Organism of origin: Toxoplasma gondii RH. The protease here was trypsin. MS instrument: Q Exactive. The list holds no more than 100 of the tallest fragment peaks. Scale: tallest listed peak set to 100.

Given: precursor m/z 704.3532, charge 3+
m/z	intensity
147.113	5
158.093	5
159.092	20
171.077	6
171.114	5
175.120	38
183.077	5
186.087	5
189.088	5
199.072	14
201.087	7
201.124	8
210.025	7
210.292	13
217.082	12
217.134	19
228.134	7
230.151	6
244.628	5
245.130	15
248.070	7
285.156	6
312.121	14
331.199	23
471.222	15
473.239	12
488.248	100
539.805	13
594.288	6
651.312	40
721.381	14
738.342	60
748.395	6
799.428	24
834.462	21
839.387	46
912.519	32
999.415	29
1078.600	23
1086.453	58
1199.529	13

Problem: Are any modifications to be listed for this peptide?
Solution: Yes, record carbamidomethylation on C12.

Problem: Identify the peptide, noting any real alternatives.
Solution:
* TKDGLNLGILSC[Carbamidomethyl]TSYPSER, probability 0.99

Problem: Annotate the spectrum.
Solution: 488.248 y4, 738.342 y6, 1086.453 y9, 839.387 y7, 651.312 y5, 175.120 y1, 912.519 b9, 999.415 y8, 799.428 b8, 471.222 y4-NH3, 199.072 SE-H2O internal, 1199.529 y10, 217.082 SE internal, 201.124 LS internal, 248.070 SC[Carbamidomethyl] internal, 228.134 LN internal, 230.151 b2, 171.077 TS-H2O internal, 285.156 GLN internal, 158.093 y1-NH3, 189.088 TS internal, 244.628 y4(2+), 171.114 GL internal

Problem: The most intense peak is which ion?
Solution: m/z 488.248 is due to y4, that is, the last 4 residues (PSER), charge 1+.